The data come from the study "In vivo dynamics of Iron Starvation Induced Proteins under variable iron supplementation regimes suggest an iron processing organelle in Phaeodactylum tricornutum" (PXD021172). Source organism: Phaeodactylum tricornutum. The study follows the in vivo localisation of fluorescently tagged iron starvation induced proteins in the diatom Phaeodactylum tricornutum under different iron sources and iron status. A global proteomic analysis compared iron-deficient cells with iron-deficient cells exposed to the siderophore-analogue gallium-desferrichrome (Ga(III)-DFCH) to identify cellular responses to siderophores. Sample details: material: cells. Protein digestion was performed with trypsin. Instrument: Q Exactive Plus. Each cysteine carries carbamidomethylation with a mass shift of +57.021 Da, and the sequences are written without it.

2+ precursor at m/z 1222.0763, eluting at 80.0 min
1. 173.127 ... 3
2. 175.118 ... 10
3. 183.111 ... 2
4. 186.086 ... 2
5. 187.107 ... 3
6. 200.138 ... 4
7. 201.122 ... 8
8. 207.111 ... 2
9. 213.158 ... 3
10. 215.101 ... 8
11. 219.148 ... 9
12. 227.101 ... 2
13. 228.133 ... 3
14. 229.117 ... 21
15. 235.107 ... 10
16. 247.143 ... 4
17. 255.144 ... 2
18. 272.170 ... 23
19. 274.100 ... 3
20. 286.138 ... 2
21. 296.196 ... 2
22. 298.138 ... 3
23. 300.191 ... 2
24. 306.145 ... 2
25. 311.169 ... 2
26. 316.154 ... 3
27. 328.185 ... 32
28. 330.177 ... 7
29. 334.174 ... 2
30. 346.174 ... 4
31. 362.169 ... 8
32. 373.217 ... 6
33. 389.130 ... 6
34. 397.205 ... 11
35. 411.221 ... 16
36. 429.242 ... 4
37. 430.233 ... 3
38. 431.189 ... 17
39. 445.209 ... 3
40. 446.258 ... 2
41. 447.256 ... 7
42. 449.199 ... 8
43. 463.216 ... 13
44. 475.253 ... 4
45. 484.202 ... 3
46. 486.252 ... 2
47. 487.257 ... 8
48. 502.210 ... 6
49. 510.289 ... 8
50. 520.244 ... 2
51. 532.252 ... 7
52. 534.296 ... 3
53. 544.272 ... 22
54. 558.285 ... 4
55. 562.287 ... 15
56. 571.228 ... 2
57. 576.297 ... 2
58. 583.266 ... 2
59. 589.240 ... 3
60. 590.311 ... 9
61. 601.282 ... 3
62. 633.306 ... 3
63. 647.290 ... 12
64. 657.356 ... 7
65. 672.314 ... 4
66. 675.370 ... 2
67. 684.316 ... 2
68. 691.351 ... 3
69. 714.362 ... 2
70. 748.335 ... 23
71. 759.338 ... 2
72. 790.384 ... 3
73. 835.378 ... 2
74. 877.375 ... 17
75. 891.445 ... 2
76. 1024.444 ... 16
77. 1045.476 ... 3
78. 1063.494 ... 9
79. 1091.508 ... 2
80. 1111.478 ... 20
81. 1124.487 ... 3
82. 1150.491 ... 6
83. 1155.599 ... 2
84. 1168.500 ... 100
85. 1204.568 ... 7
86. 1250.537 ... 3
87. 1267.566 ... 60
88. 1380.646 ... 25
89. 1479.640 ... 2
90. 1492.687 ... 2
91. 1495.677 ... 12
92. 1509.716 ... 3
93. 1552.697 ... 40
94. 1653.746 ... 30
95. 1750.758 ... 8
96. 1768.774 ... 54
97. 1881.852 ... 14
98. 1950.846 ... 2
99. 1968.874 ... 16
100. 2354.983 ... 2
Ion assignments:
| m/z | ion |
|---|---|
| 175.118 | y1 |
| 187.107 | DV-28 internal |
| 201.122 | a2 |
| 207.111 | FS-28 internal |
| 213.158 | IV internal |
| 215.101 | DV internal |
| 219.148 | VF-28 internal |
| 229.117 | b2 |
| 235.107 | FS internal |
| 247.143 | VF internal |
| 255.144 | y2-17 |
| 272.170 | y2 |
| 274.100 | DTG internal |
| 286.138 | GDI internal |
| 300.191 | a3 |
| 328.185 | b3 |
| 334.174 | VFS internal |
| 362.169 | DVF internal |
| 373.217 | y3 |
| 389.130 | DTGD internal |
| 447.256 | a4 |
| 449.199 | DVFS internal |
| 463.216 | FSID internal |
| 475.253 | b4 |
| 487.257 | y4 |
| 544.272 | b5-18 |
| 562.287 | b5 |
| 647.290 | y5 |
| 657.356 | b6-18 |
| 675.370 | b6 |
| 748.335 | y6 |
| 877.375 | y7 |
| 891.445 | b8 |
| 1024.444 | y8 |
| 1045.476 | b10-18 |
| 1063.494 | b10 |
| 1111.478 | y9 |
| 1150.491 | y10-18 |
| 1168.500 | y10 |
| 1250.537 | y11-17 |
| 1267.566 | y11 |
| 1380.646 | y12 |
| 1495.677 | y13 |
| 1552.697 | y14 |
| 1653.746 | y15 |
| 1750.758 | y16-18 |
| 1768.774 | y16 |
| 1881.852 | y17 |
| 1968.874 | y18 |
Top candidate: IDVFSIDTGDIVGSFETCNTPR
Estimated probability: 99%
Could also be: none
Mods: only the fixed ones | Elemental formula: C105H163N27O38S | Precursor error: +0.3 ppm | Protein match: Iron starvation induced protein (ISIP1, B7GA90) | Residues: 106-127 | Organism: Phaeodactylum tricornutum | Observed mass: 2442.138 Da